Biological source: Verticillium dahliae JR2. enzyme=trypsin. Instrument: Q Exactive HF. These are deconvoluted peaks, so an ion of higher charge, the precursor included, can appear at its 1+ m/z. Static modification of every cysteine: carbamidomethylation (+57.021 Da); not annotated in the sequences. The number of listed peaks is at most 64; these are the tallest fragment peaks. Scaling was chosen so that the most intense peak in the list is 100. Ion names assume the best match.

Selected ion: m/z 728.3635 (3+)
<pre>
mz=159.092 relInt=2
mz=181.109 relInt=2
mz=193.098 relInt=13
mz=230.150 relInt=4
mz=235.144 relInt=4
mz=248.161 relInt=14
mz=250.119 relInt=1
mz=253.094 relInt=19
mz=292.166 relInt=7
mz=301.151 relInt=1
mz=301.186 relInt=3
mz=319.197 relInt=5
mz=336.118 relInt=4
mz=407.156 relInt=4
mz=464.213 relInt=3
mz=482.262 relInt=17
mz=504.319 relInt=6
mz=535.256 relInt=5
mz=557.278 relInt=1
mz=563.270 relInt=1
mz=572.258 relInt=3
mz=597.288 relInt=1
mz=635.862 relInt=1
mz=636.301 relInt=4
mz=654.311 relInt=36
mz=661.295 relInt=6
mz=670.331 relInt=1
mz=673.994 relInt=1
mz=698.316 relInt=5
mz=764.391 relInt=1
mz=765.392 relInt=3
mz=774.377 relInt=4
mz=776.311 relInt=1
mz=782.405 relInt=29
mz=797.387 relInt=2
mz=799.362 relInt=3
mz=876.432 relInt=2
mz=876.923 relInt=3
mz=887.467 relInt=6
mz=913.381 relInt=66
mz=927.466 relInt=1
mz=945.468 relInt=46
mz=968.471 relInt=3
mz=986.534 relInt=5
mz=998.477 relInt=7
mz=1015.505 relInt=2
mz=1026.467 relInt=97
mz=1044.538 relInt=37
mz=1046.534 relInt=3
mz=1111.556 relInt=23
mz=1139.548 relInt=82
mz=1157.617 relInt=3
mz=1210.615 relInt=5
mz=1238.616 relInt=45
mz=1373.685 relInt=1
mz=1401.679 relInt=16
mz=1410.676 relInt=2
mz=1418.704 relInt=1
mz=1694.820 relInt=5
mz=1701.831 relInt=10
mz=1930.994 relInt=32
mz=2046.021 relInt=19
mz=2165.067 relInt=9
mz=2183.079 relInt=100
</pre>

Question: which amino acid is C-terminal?
K (lysine).

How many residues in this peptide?
Number of residues: 18.

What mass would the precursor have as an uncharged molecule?
Using (m/z − 1.00728) × 3, the mass is 2182.069 Da.

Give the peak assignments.
2183.079	parent
1026.467	b8
1139.548	b9
913.381	b7
945.468	y8
1238.616	b10
1044.538	y9
654.311	y6
1930.994	y16
782.405	y7
1111.556	a9
253.094	b2
2046.021	y17
482.262	y4
1401.679	b11
248.161	y2
1701.831	b14
292.166	int(YK)
504.319	int(IVYK)
1210.615	a10
319.197	y3
636.301	y6-18
230.150	y2-18
407.156	int(GDYA)
336.118	int(GDY)
464.213	int(YKGD)
765.392	b12(2+)
301.186	y3-18
572.258	b4
1157.617	y10
968.471	b16(2+)
301.151	int(KGD)
1373.685	a11
927.466	y8-18
635.862	y11(2+)
764.391	y7-18
597.288	y5

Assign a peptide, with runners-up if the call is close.
HDYRPEDLIVYKGDYATK
Posterior probability: 99%

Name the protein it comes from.
Formate dehydrogenase (BJF96_g1329, A0AA44WQ41), residues 340 to 357; number of other genes with the same peptide: 1.

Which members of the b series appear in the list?
b2, b4, b7, b8, b9, b10, b11, b12, b14 and b16.

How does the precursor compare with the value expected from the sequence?
The theoretical value, m/z 728.3638, yields a relative error of -0.4 ppm.

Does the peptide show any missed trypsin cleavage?
The number of missed sites is 1: after K12.